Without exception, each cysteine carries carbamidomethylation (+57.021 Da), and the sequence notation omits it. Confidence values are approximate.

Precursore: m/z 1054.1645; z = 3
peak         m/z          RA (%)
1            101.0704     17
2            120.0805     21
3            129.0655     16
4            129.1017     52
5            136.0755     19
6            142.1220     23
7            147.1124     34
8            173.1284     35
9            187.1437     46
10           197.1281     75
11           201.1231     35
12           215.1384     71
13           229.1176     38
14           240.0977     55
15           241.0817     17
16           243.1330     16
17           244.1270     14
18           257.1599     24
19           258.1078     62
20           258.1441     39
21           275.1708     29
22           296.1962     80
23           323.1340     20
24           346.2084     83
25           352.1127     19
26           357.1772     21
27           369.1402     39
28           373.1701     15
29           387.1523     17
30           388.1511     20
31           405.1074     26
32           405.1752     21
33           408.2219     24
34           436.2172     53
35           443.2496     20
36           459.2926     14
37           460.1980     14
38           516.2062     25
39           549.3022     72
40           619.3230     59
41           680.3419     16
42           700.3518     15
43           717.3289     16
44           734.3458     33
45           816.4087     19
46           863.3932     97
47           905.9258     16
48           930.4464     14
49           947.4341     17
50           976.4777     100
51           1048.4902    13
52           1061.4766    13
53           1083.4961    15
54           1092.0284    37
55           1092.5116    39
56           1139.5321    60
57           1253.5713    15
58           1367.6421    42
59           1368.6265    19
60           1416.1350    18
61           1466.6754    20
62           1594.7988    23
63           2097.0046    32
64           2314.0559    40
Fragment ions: 147.1124 y1 +K; 275.1708 y2 +Q; 346.2084 y3 +A; 459.2926 y4 +I; 619.3230 y5 +C; 734.3458 y6 +D; 863.3932 y7 +E; 976.4777 y8 +I; 1139.5321 y9 +Y; 1253.5713 y10 +N; 1367.6421 y11 +N; 1466.6754 y12 +V; 1594.7988 y13 +K; 905.9258 y15++ +TD; 1048.4902 y18++ +GID; 1092.0284 y19++ +S; 2314.0559 y20 +M; 215.1384 b2 +LT; 443.2496 b4 +VE; 700.3518 b6 +QE; 129.1017 y1-H2O; 257.1599 y2-H2O; 258.1441 y2-NH3; 717.3289 y6-NH3; 1083.4961 y19-NH3++; 197.1281 b2-H2O; 296.1962 b3-H2O; 187.1437 a2; 173.1284 internal TV-CO; 201.1231 internal TV; 229.1176 internal VE; 240.0977 internal EQ-H2O; 243.1330 internal IE; 244.1270 internal DK; 258.1078 internal EQ; 357.1772 internal VEQ; 369.1402 internal EQE-H2O; 373.1701 internal SGID; 387.1523 internal EQE; 405.1074 internal EDC; 405.1752 internal QEF; 101.0704 imm. Q; 120.0805 imm. F; 136.0755 imm. Y
Matches:
1. LTVEQEFMSGIDTDKVNNYIEDCIAQK (very high, 99%)
Chemical formula: C135H214N34O49S2; Calculated mass: 3159.4740 Da; Mass error: -0.7 ppm; Share of listed intensity explained: 77%; Cleavages seen: 20 of 26; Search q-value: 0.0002

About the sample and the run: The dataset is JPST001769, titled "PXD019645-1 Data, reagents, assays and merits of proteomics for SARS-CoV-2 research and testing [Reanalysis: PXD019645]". Digestion enzyme: trypsin. The experiment used Orbitrap Fusion Lumos as its mass spectrometer.